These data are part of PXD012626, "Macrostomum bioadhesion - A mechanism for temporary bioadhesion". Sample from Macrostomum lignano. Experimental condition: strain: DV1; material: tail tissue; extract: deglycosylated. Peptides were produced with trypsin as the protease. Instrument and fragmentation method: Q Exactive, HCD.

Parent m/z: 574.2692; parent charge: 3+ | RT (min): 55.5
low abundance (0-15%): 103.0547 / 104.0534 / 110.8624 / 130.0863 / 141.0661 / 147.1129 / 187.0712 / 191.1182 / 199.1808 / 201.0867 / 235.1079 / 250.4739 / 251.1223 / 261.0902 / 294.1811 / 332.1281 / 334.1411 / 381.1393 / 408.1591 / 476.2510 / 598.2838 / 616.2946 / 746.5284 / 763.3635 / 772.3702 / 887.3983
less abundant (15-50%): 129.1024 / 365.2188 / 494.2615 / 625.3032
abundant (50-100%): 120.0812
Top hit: AKEEGTFADFMEAFK
Match confidence: secure, 99%
PTMs: none; Calculated monoisotopic mass: 1719.7814 Da; Share of listed intensity explained: 86%; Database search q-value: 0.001; Neutral mass: 1719.786 Da; Order not fixed by the main ion series: A1-T6
Explained peaks: 104.0534 (M immonium); 120.0812 (F immonium); 129.1024 (y1-H2O); 130.0863 (y1-NH3); 147.1129 (y1); 187.0712 (internal EG); 201.0867 (internal EA); 261.0902 (internal ME); 294.1811 (y2); 332.1281 (internal MEA); 334.1411 (internal FAD); 365.2188 (y3); 408.1591 (internal FME); 476.2510 (y4-H2O); 494.2615 (y4); 598.2838 (b6-H2O); 616.2946 (b6); 625.3032 (y5); 763.3635 (b7); 772.3702 (y6); 887.3983 (y7)